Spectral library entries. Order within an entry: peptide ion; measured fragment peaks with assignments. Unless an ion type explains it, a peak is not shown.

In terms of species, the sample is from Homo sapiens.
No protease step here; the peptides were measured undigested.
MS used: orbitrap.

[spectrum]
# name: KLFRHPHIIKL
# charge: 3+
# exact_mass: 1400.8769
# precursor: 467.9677
m/z	norm. int.	Ion
916.526	1000	b7
1029.606	911	b8
1001.619	647	a8
1142.698	558	b9
132.102	387	y1
1401.881	327	precursor
888.537	326	a7
682.416	318	b5
899.505	312	b7-17
260.197	277	y2
1160.707	250	y9
1012.582	224	b8-17
110.072	218	imm H
235.119	205	internal-HP
720.478	202	y6
120.082	162	imm F
1273.783	137	y10
1114.702	133	a9
654.419	128	a5
242.186	86	b2
348.204	71	internal-PHI
545.356	67	b4
373.282	61	y3
665.388	45	b5-17
352.230	42	y6-17^2
Reliability: very high

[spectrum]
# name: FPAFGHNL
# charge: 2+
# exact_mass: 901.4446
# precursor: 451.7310
m/z	norm. int.	Ion
755.385	1000	y7
120.081	951	imm F
70.066	931	imm P
624.289	406	internal-PAFGHN
658.333	395	y6
86.097	354	imm L/I
587.294	280	y5
217.134	276	a2
141.102	196	internal-PA-28
169.097	190	internal-PA
110.072	136	imm H
510.250	131	internal-PAFGH
440.226	129	y4
245.130	128	b2
383.203	112	y3
641.301	102	y6-17
87.056	91	imm N
413.195	89	internal-AFGH
229.119	85	y2-17
195.089	70	internal-GH
246.148	70	y2
657.310	70	b6
369.684	63	y7-17^2
342.158	60	internal-FGH
456.199	60	internal-FGHN
132.102	44	y1
570.267	42	y5-17
252.109	40	internal-HN
309.131	35	internal-GHN
167.093	24	internal-GH-28
Reliability: very high

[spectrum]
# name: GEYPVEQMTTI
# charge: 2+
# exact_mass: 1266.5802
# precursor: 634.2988
m/z	norm. int.	Ion
136.076	1000	imm Y
215.140	486	y2-18
233.150	360	y2
132.102	228	y1
187.072	186	b2
454.232	177	internal-PVEQ
326.172	146	internal-PVE
585.269	125	internal-PVEQM
159.077	108	a2
350.135	107	b3
101.072	78	imm Q
686.320	78	internal-PVEQMT
447.188	52	b4
918.458	47	y8
104.054	44	imm M
102.056	37	imm E
Reliability: very high

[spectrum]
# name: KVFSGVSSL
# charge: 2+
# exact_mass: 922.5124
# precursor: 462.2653
m/z	norm. int.	Ion
86.097	1000	imm L/I
132.103	810	y1
219.135	560	y2
84.081	377	imm K-17
618.363	358	b6
72.082	323	imm V
519.294	269	b5
175.072	234	internal-SS
687.382	233	b7-18
705.394	182	b7
590.367	167	a6
391.199	147	internal-VFSG
792.423	140	b8
774.413	107	b8-18
306.167	85	y3
201.124	83	y2-18
147.077	74	internal-SS-28
444.263	67	b4-18
375.243	59	b3
120.081	57	imm F
677.400	55	a7
288.155	54	y3-18
600.351	48	b6-18
244.131	47	internal-SGV
157.061	47	internal-SS-18
200.176	43	a2
764.434	43	a8
501.280	42	b5-18
331.162	41	internal-SGVS
292.129	38	internal-FSG
357.229	38	b3-18
228.171	36	b2
101.108	27	a1
274.118	23	internal-FSG-18
Reliability: very high

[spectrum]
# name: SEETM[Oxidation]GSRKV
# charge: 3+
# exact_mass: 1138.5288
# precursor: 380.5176
m/z	norm. int.	Ion
189.087	1000	a2
905.452	775	y8-18
546.338	689	y5
794.418	626	y7
693.374	570	y6
629.377	559	y6-64
217.083	395	b2
730.424	349	y7-64
923.465	310	y8
859.462	220	y8-64
102.056	169	imm E
84.082	158	imm K-17
1052.512	135	y9
517.751	123	y9-18^2
489.317	123	y4
429.258	112	internal-GSRK
84.045	101	imm E-18
776.408	78	y7-18
529.309	60	y5-17
273.672	53	y5^2
118.087	52	y1
199.072	38	b2-18
Reliability: very high